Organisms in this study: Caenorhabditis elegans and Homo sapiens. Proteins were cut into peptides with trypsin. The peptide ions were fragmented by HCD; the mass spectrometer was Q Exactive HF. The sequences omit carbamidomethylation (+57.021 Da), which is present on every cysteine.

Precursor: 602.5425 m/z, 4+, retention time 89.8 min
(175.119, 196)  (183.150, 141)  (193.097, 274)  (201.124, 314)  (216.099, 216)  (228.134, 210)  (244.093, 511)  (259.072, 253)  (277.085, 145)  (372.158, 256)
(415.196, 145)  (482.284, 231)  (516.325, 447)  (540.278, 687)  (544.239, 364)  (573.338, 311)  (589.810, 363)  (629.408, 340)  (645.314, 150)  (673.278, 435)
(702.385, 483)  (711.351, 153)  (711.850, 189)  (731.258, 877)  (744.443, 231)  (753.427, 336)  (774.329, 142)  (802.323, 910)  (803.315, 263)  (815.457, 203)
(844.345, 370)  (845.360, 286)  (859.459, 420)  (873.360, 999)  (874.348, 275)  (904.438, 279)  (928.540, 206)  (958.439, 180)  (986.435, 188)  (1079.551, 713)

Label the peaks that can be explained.
y5 516.325 | y6 +L 629.408 | y7 +D 744.443 | y8 +D 859.459 | y10 +GY 1079.551 | y10++ 540.278 | y11++ +V 589.810 | y13++ +NE 711.351 | b3 +REE 415.196 | b4 +E 544.239 | b5 +E 673.278 | b6 +E 802.323 | b7 +A 873.360 | b8 +L 986.435 | a6 774.329 | a7 845.360 | int. NE-CO 216.099 | int. LN 228.134 | int. NE 244.093 | y13++ 13C 711.850

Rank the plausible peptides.
#1 REEEEEALNEVGYDDLGGVRK, confident, 99%

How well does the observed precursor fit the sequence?
Against the calculated m/z of 602.5398, the error is +4.6 ppm.

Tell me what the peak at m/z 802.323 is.
The m/z 802.323 peak is b6, meaning the first 6 residues (REEEEE), charge 1+.

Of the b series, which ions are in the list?
b3, b4, b5, b6, b7 and b8.